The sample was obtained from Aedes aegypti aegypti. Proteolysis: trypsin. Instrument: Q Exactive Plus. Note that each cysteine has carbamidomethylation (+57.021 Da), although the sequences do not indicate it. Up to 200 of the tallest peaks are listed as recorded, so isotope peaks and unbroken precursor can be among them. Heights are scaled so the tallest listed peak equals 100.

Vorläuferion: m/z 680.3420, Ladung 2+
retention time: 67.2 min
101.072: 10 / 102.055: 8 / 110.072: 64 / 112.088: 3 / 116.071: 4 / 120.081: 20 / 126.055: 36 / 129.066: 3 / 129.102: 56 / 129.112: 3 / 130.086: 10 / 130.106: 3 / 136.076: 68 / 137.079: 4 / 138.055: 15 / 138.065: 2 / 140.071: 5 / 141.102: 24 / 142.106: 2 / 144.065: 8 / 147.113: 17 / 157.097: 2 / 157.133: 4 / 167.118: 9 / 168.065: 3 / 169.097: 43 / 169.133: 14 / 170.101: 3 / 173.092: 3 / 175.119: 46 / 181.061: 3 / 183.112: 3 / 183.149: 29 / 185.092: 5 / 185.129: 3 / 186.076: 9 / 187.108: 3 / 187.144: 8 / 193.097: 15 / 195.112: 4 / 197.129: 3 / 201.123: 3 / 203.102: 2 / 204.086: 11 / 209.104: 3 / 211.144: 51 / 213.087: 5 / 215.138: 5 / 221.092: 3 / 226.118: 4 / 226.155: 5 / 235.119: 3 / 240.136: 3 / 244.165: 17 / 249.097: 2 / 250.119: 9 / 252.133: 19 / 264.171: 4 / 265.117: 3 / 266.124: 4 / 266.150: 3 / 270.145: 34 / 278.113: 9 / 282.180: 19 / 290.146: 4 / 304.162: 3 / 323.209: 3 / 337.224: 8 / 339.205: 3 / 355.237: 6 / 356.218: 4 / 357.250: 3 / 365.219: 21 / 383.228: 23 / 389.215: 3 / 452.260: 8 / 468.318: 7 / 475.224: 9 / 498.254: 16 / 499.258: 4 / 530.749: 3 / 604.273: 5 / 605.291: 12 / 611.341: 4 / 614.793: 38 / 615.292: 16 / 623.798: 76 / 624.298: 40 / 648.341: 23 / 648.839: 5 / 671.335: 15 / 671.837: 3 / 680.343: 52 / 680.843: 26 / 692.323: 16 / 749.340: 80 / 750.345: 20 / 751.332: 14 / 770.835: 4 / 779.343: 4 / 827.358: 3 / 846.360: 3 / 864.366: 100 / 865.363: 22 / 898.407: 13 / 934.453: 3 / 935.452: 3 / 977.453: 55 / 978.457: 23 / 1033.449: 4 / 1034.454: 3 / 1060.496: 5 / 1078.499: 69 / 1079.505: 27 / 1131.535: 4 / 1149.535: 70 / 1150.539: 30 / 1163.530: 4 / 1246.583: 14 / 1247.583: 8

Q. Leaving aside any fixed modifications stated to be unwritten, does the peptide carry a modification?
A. No, none to report.

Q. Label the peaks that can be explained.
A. y1+ = 175.119; y2+ = 290.146; y3+ = 389.215; y5+ = 605.291; y6+ = 692.323; y7+ = 749.340; y8+ = 864.366; y9+ = 977.453; y10+ = 1078.499; y11+ = 1149.535; y12+ = 1246.583; y12++ = 623.798; b2+ = 211.144; b3+ = 282.180; b4+ = 383.228; b6+ = 611.341; y8-H2O+ = 846.360; y10-H2O+ = 1060.496; y10-H2O++ = 530.749; y11-H2O+ = 1131.535; y12-H2O++ = 614.793; b3-H2O+ = 264.171; b4-H2O+ = 365.219; a2+ = 183.149; parent-H2O++ = 671.335; parent++ = 680.343; int. PA-CO = 141.102; int. PA = 169.097; int. AT = 173.092; int. TL-CO = 187.144; int. TL-H2O = 197.129; int. TL = 215.138; int. PAT-H2O = 252.133; int. PAT = 270.145; int. PATLD = 498.254; immonium E = 102.055; immonium R-NH3 = 112.088; immonium R = 129.112; int. PA-CO iso1 = 142.106; int. PA iso1 = 170.101; int. PATLD iso1 = 499.258; y12-H2O++ iso1 = 615.292; y12++ iso1 = 624.298; parent-H2O++ iso1 = 671.837; parent++ iso1 = 680.843; y7+ iso1 = 750.345; y8+ iso1 = 865.363; y9+ iso1 = 978.457; y10+ iso1 = 1079.505; y11+ iso1 = 1150.539; y12+ iso1 = 1247.583

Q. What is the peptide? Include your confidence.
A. {"LPATLDGSSEVDR": "high, 99%"}

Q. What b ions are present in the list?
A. b2, b3, b4 and b6.

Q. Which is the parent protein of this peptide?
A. AAEL013395-PB (AaeL_AAEL013395, Q16JB2), residues 110 to 122.